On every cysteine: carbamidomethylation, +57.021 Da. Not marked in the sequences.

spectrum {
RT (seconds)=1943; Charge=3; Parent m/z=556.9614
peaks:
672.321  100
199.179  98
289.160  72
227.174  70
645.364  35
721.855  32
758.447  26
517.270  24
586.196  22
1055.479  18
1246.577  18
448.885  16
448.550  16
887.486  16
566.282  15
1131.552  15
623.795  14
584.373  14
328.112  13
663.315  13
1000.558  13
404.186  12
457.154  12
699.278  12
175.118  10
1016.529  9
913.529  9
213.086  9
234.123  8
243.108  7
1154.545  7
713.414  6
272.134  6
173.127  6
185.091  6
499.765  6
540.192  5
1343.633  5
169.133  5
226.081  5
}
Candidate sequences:
- LIVPDDEEIKIN(deam)NR [0.99]
Modifications: deamidation on N12
Chemical formula: C72H121N19O26
Calculated monoisotopic mass: 1667.8730 Da
Share of listed intensity explained: 87%
Bond coverage: 12 of 13
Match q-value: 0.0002
Neutral mass: 1667.862 Da
Stretches of unproven order: none
Fragment assignments:
  175.118 y_1
  185.091 int(PD-CO)
  199.179 a_2
  213.086 int(PD)
  227.174 b_2
  272.134 y_2-NH3
  289.160 y_2
  328.112 int(PDD)
  404.186 y_3
  448.550 y_11³⁺
  448.885 y_11³⁺+i
  457.154 int(PDDE)
  499.765 y_8-H2O²⁺
  517.270 y_4
  566.282 y_9²⁺
  586.196 int(PDDEE)
  623.795 y_10²⁺
  645.364 y_5
  663.315 y_11-H2O²⁺
  672.321 y_11²⁺
  699.278 int(PDDEEI)
  721.855 y_12²⁺
  758.447 y_6
  887.486 y_7
  1016.529 y_8
  1131.552 y_9
  1246.577 y_10
  1343.633 y_11

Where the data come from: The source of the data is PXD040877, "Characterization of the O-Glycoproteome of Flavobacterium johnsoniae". The sample material stems from Flavobacterium johnsoniae UW101. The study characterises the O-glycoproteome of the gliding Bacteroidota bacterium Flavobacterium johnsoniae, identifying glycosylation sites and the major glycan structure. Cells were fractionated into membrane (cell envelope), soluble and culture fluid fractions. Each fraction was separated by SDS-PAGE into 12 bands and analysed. Experimental condition: strain: UW101; material: soluble fraction; extract: SDS-PAGE gel bands, trypsin digest. Protein digestion was performed with trypsin. Measured on Orbitrap Fusion Lumos.